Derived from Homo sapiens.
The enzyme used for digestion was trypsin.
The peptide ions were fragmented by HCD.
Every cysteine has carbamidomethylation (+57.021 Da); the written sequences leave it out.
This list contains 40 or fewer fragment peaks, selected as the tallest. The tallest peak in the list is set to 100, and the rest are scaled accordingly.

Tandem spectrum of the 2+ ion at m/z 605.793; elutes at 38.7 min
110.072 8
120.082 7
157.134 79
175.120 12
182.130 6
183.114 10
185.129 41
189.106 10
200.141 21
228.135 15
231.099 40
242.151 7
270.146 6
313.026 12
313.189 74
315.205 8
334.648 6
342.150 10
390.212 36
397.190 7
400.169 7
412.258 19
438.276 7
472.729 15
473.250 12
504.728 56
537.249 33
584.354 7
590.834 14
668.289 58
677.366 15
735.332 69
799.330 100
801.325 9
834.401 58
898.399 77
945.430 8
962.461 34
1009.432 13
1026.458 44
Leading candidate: AIQVMMM(+15.99)GSAR
Confidence: almost certain, 98%
Modifications: oxidation on M7
Chemical formula: C48H87N15O15S3
Share of listed intensity explained: 82%
Bond coverage: 7 of 10
Protein match: Cyclin-dependent kinase 4 inhibitor B (CDKN2B, P42772)
Position in protein: 50-60
Residues the ladder does not order: A1-I2, G8-A10
Fragment ions: a_2 = 157.13 | y_1 = 175.12 | b_2 = 185.13 | QV-CO internal = 200.14 | QV internal = 228.14 | IQ internal = 242.15 | b_3 = 313.19 | y_6 2+ = 334.65 | y_4 = 390.21 | y_7 2+ = 400.17 | b_4 = 412.26 | y_5-CH4SO = 473.25 | y_9-H2O 2+ = 504.73 | y_5 = 537.25 | y_6 = 668.29 | y_7-CH4SO = 735.33 | y_7 = 799.33 | y_8-CH4SO = 834.40 | y_8 = 898.40 | y_9-CH4SO = 962.46 | y_9-NH3 = 1009.43 | y_9 = 1026.46